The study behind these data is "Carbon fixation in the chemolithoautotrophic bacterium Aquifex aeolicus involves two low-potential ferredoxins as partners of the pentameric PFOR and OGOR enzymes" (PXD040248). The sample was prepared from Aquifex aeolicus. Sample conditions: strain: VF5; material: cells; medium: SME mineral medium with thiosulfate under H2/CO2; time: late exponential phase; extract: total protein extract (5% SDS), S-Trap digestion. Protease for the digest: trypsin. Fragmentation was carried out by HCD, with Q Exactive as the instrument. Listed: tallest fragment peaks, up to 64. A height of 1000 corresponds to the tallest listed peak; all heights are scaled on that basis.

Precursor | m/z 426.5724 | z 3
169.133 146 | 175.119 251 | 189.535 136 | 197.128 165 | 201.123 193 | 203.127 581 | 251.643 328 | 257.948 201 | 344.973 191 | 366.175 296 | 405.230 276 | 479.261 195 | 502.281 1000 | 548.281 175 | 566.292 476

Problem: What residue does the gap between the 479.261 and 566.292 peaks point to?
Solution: Measured gap 87.031 versus residue mass 87.032: a match to serine (S).

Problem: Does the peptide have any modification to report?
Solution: Negative.

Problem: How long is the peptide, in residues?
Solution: The peptide is 11 residues long.

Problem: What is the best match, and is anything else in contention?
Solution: DLHLSPLPVMR
Confidence in the match: near certain

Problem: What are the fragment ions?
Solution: 169.133 is int. PV-CO, 175.119 is y1, 197.128 is int. PV, 201.123 is a2, 251.643 is y4 2+, 366.175 is b3, 405.230 is y3, 479.261 is b4, 502.281 is y4, 548.281 is b5-H2O, 566.292 is b5